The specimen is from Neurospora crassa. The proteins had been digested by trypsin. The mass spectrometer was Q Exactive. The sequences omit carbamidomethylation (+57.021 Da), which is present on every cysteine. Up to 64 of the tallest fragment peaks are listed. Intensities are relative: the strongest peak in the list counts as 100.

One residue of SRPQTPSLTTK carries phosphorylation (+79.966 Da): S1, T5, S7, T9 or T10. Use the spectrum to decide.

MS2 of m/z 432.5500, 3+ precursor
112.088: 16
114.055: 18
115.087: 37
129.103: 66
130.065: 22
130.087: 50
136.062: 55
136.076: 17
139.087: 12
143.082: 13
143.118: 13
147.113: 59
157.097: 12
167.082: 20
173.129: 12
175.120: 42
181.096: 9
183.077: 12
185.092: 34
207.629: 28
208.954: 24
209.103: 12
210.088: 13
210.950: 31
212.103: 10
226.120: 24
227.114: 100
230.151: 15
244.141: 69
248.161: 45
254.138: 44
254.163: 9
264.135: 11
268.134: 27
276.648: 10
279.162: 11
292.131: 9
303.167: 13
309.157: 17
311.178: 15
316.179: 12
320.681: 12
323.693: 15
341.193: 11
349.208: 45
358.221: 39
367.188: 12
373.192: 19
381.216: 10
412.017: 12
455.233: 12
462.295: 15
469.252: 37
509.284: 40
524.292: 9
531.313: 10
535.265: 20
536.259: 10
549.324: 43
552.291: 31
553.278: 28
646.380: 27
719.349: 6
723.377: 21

Site = T5; peptide = SRPQT[Phospho]PSLTTK. ion(s): y6++ at 323.693, y5+ at 549.324 and y6+ at 646.380 | fits: T5 | does not fit: S7. When tested against b2+ at 244.141, b3+ at 341.193 and b4+ at 469.252, the placement at T5 holds and the placement at S1 does not. The fragment evidence, y3+ at 349.208, y5+ at 549.324 and y6+ at 646.380, agrees with T5 but not with T9.

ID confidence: 99%
Labelled peaks: 112.088 (imm. R-NH3), 129.103 (y1-H2O+), 130.087 (y1-NH3+), 147.113 (y1+), 227.114 (b2-NH3+), 230.151 (y2-H2O+), 244.141 (b2+), 248.161 (y2+), 276.648 (b5-H3PO4++), 323.693 (y6++), 341.193 (b3+), 349.208 (y3+), 462.295 (y4+), 469.252 (b4+), 531.313 (y5-H2O+), 549.324 (y5+), 552.291 (b5-H3PO4+), 646.380 (y6+)